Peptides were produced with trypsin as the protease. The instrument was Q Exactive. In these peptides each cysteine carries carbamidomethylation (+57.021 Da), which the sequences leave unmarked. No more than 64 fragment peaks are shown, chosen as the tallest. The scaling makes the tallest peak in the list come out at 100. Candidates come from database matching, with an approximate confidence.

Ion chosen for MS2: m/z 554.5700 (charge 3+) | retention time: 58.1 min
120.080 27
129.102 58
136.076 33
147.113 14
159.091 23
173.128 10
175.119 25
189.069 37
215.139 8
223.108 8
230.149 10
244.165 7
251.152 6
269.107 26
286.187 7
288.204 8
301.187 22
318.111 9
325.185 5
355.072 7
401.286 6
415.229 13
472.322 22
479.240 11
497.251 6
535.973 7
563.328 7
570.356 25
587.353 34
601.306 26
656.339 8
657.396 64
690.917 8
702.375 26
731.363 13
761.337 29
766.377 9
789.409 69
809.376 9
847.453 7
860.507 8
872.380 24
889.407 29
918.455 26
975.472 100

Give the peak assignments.
y(1) +K at 147.113, y(2) +P at 244.165, y(3) +G at 301.187, y(4) +N at 415.229, y(5) +W at 601.306, y(6) +C at 761.337, y(7) +Q at 889.407, b(2) +MH at 269.107, y(1)-H2O at 129.102, y(7)-NH3 at 872.380, Imm-F at 120.080, Imm-W at 159.091

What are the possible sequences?
1. MHFGDGQQCWNGPK | 99%
Further peaks fit a co-eluting peptide: MGESDDAILR, 2+, precursor 553.76. Ions: y(1) at 175.119, b(2) at 189.069, y(2) at 288.204, b(3) at 318.111, y(3) at 401.286, y(4) at 472.322, y(5) at 587.353, y(6) at 702.375, y(7) at 789.409, y(8) at 918.455, y(9) at 975.472